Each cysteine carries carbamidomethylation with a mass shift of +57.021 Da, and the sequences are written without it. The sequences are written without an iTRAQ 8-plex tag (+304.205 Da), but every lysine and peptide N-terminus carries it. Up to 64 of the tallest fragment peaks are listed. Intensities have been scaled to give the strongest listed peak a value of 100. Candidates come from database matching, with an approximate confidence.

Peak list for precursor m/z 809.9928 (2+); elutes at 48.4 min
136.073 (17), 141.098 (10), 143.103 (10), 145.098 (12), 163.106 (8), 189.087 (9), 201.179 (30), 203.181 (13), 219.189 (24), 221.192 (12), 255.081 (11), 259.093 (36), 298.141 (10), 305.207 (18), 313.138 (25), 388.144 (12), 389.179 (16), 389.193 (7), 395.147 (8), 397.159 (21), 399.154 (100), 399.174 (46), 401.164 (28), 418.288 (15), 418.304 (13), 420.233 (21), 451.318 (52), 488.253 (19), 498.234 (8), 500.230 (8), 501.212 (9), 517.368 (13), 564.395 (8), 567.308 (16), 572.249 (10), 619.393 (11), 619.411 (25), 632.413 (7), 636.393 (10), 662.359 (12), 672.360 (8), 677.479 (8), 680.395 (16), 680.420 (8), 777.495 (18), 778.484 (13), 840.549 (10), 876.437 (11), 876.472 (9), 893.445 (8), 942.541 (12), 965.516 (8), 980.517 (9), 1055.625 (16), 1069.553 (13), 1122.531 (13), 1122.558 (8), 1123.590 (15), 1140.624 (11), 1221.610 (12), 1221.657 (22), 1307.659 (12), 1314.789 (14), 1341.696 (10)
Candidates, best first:
- DFLVYILK (prob. 99%)
Explained intensity: 16%; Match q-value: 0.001; Order not fixed by the main ion series: none
Peak labels:
  420.23 b1
  451.32 y1
  564.40 y2
  567.31 b2
  677.48 y3
  680.40 b3
  840.55 y4
  942.54 b5
  1055.63 b6

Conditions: The sample was prepared from Arachis hypogaea. Recorded for this sample: run type: fraction series; material: shell; extract: high-pH reversed-phase peptide fraction; itraq channels: mixed treatment conditions. Protease: trypsin. Acquisition was done on TripleTOF 5600.